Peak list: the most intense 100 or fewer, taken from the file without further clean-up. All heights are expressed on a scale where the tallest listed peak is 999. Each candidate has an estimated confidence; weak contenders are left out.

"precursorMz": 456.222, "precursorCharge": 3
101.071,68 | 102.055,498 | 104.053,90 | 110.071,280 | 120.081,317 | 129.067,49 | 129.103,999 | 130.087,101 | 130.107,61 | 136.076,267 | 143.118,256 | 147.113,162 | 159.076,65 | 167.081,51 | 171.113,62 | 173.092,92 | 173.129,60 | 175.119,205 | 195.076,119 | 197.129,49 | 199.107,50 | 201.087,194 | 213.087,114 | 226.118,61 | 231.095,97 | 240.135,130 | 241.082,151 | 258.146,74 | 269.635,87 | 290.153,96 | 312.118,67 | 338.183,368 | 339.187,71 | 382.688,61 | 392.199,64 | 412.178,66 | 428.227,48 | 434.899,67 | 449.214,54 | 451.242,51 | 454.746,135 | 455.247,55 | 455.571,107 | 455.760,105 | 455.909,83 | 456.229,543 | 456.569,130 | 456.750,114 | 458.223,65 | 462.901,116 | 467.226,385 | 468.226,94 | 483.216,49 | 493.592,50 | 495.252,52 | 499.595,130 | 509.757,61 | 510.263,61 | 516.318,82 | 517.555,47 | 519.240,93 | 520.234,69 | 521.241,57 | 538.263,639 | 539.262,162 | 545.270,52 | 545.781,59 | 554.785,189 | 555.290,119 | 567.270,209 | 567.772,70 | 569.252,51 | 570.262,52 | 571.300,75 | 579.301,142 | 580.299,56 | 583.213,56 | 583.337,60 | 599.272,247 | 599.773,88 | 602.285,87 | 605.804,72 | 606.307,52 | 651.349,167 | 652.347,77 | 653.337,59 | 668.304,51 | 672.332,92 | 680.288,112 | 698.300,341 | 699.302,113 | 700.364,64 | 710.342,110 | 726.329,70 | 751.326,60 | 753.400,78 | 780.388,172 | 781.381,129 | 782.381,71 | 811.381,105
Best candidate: EEAEKEIAEYR (confidence 0.99)
Modified residues: none
Monoisotopic mass: 1365.6412 Da
Explained intensity: 36%
Bond coverage: 7 of 10
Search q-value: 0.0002
Observed mass: 1365.644 Da
Residues the ladder does not order: A3-K5
Ion assignments: y4+ 538.26, a1+ 102.06, y3+ 467.23, y2+ 338.18, b6-H2O+ 698.30, imm(Y) 136.08, y1+ 175.12, y9++ 554.79, y6+ 780.39, y5+ 651.35, y4+ iso1 539.26, b2-H2O+ 241.08, y9++ iso1 555.29, b6-H2O+ iso1 699.30, b7-H2O+ 811.38, a2+ 231.10, y3+ iso1 468.23, y4++ 269.64, y5+ iso1 652.35, y2+ iso1 339.19, b3-H2O+ 312.12, internal EAEK 458.22, y8-H2O++ 510.26, y9-H2O++ 545.78, y3-H2O+ 449.21, b5-H2O+ 569.25

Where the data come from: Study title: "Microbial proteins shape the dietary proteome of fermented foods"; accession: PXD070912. Sample details: material: tempeh; extract: SDS lysate, S-Trap tryptic peptides. Digestion of the proteins employed trypsin. Measured on Orbitrap Exploris 480 (HCD).